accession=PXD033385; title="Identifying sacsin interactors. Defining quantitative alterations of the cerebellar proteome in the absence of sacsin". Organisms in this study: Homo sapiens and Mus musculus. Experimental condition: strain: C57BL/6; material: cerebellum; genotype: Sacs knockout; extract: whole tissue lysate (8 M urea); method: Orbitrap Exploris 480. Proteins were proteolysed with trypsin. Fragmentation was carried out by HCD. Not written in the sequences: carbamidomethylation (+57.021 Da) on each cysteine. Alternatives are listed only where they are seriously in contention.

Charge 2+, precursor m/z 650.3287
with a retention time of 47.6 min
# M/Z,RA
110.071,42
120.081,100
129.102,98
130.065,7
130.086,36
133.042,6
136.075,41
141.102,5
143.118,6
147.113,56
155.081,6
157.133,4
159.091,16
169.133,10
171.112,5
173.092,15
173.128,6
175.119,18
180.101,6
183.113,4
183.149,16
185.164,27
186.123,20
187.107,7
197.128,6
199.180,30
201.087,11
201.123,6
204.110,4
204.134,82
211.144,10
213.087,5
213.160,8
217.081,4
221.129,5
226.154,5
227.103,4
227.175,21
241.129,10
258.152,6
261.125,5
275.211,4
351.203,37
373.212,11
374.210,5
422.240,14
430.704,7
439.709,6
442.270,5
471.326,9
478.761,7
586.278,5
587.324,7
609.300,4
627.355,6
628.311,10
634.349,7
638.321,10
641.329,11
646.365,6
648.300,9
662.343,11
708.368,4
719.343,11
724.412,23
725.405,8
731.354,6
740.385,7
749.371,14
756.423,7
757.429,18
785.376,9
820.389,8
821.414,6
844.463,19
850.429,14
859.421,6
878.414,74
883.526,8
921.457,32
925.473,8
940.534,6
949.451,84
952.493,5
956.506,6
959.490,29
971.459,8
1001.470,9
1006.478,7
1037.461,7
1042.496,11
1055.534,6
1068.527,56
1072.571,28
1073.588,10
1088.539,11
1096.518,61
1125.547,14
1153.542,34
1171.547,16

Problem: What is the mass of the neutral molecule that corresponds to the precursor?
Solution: Taking the proton mass 1.00728 off the m/z and then multiplying by 2 gives 1298.643 Da.

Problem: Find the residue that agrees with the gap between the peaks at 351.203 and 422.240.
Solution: Between the peaks lies a gap of 71.037, matching alanine (A), for which the residue mass is 71.037.

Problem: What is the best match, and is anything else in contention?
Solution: TRAWFSEAFGK (0.99)

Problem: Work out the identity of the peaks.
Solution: 120.081 -> immonium F | 129.102 -> y1-H2O | 130.086 -> y1-NH3 | 147.113 -> y1 | 159.091 -> immonium W | 173.092 -> int EA-CO | 186.123 -> y2-H2O | 187.107 -> y2-NH3 | 201.087 -> int EA | 204.134 -> y2 | 217.081 -> int SE | 241.129 -> b2-NH3 | 258.152 -> b2 | 351.203 -> y3 | 422.240 -> y4 | 430.704 -> b7-H2O 2+ | 439.709 -> b7 2+ | 634.349 -> a5 | 662.343 -> b5 | 731.354 -> b6-H2O | 749.371 -> b6 | 785.376 -> y7 | 878.414 -> b7 | 921.457 -> a8 | 949.451 -> b8 | 971.459 -> y8 | 1042.496 -> y9 | 1068.527 -> a9 | 1096.518 -> b9 | 1125.547 -> a10 | 1153.542 -> b10

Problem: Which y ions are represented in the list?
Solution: y1, y2, y3, y4, y7, y8 and y9.

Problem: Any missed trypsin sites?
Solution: 1 (after R2).

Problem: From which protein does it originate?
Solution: Apolipoprotein C-I (Apoc1, P34928, Mus musculus), residues 68 to 78.